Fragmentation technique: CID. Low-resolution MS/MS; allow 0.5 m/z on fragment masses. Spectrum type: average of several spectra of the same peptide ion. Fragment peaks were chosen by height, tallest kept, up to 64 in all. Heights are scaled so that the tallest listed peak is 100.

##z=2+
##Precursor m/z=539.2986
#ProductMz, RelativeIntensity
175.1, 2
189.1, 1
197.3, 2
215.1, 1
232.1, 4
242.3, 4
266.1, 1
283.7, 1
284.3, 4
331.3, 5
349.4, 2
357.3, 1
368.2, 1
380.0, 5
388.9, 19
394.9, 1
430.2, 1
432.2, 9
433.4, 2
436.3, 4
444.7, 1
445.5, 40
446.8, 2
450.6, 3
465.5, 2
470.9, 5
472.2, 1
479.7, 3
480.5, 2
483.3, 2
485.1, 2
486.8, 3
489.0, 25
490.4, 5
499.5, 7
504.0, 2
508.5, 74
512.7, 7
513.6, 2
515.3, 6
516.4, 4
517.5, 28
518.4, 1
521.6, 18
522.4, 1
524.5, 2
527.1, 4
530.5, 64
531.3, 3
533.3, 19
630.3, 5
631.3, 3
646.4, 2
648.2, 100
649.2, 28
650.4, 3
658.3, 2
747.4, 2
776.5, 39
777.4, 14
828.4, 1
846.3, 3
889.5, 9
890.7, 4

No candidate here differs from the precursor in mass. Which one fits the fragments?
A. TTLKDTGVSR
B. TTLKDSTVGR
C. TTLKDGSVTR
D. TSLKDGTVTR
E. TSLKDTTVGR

E; TSLKDTTVGR. Totals of matched b and y ions: 3 for A, 9 for B, 3 for C, 10 for D and 16 for E.

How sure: high, 99%
Fragment matches: y2 at 232.1, y3 at 331.3, y4 at 432.2, y5 at 533.3, y6 at 648.2, y7 at 776.5, y7++ at 388.9, y8 at 889.5, y8++ at 445.5, y9++ at 489.0, b8 at 846.3, y5-H2O at 515.3, y6-H2O at 630.3, b3-H2O at 284.3, prec-H2O++ at 530.5, y4 M+1 at 433.4, y6 M+1 at 649.2, y7 M+1 at 777.4